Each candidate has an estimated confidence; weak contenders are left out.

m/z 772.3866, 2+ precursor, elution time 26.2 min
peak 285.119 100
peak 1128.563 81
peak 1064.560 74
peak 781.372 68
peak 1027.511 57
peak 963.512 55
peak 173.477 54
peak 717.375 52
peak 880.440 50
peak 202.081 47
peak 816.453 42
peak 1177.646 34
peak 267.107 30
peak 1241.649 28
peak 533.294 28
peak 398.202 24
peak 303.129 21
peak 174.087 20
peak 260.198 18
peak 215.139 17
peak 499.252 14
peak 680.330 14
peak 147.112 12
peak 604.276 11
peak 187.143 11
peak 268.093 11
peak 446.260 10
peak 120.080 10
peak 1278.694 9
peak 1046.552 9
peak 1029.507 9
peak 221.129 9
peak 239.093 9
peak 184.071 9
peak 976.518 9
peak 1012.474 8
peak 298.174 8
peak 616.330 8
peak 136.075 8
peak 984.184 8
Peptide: NSTLTFVTM[+15.9949]SGELK - very high, 99%
Calculated mass: 1542.7600 Da
Mass error: -0.8 ppm
Cleavages seen: 11 of 13
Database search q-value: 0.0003
Residues the ladder does not order: N1-S2, G11-E12
Annotation:
peak 285.119 100 = b3-H2O
peak 1128.563 81 = y10
peak 1064.560 74 = y10-CH4SO
peak 781.372 68 = y7
peak 1027.511 57 = y9
peak 963.512 55 = y9-CH4SO
peak 173.477 54 = n/a
peak 717.375 52 = y7-CH4SO
peak 880.440 50 = y8
peak 202.081 47 = b2
peak 816.453 42 = n/a
peak 1177.646 34 = y11-CH4SO
peak 267.107 30 = n/a
peak 1241.649 28 = y11
peak 533.294 28 = y5
peak 398.202 24 = b4-H2O
peak 303.129 21 = b3
peak 174.087 20 = a2
peak 260.198 18 = y2
peak 215.139 17 = TL internal
peak 499.252 14 = b5-H2O
peak 680.330 14 = y6
peak 147.112 12 = y1
peak 604.276 11 = n/a
peak 187.143 11 = TL-CO internal
peak 268.093 11 = n/a
peak 446.260 10 = y4
peak 120.080 10 = immonium F
peak 1278.694 9 = y12-CH4SO
peak 1046.552 9 = n/a
peak 1029.507 9 = n/a
peak 221.129 9 = n/a
peak 239.093 9 = n/a
peak 184.071 9 = b2-H2O
peak 976.518 9 = n/a
peak 1012.474 8 = n/a
peak 298.174 8 = n/a
peak 616.330 8 = y6-CH4SO
peak 136.075 8 = n/a
peak 984.184 8 = n/a

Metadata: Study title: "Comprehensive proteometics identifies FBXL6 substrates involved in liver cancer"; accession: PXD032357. Material from Mus musculus was analysed. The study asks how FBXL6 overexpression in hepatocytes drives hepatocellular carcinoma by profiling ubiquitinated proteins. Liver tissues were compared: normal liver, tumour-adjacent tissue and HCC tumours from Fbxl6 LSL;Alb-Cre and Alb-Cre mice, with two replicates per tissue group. Tissue ground in liquid nitrogen, lysed in 8 M urea with protease inhibitors and sonicated; proteins digested and ubiquitinated peptides enriched for label-free quantitative ubiquitomics on an Orbitrap Fusion. Experimental condition: material: liver tissue; health: tumour-adjacent tissue. Digestion enzyme: trypsin. Instrument = Orbitrap Fusion; fragmentation = HCD.